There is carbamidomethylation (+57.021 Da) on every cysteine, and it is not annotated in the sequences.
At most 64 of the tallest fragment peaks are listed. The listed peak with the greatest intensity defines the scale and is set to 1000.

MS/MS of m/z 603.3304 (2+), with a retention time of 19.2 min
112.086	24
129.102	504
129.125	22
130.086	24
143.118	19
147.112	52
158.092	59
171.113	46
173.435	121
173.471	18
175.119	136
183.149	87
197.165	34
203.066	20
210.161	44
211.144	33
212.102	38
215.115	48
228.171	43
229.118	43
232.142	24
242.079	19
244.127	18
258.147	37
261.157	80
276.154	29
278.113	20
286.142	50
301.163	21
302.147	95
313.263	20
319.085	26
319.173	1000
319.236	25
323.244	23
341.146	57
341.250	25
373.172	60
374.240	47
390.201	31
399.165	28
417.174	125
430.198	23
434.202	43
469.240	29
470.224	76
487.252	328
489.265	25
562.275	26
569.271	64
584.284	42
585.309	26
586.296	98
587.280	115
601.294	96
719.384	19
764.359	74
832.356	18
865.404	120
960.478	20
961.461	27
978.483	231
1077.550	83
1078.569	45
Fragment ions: y1 +K (147.112) | y2 +E (276.154) | y3 +N (390.201) | y4 +P (487.252) | y5 +N (601.294) | y6 +Y (764.359) | y7 +T (865.404) | y8 +L (978.483) | y9 +V (1077.550) | b2 +KV (228.171) | b3 +L (341.250) | y1-H2O (129.102) | y1-NH3 (130.086) | y2-H2O (258.147) | y3-NH3 (373.172) | y4-H2O (469.240) | y4-NH3 (470.224) | y8-H2O (960.478) | y8-NH3 (961.461) | b2-H2O (210.161) | b2-NH3 (211.144) | b3-H2O (323.244) | a3 (313.263) | int. PNE (341.146)
Putative peptide: KVLTYNPNEK
P(correct): 99%
Mods: none
Formula: C54H88N14O17
Intensity explained: 42%
From protein: Uncharacterized protein (HMPREF0397_1798, D5RF13)
Position in protein: 163-172
Protein's organism: Fusobacterium nucleatum
Neutral mass: 1204.646 Da
Stretches of unproven order: none

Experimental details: Origin (species): Fusobacterium nucleatum subsp. nucleatum ATCC 23726. Experimental condition: strain: ATCC 23726. Protease used: trypsin. How were the spectra acquired? On Orbitrap Fusion, using HCD.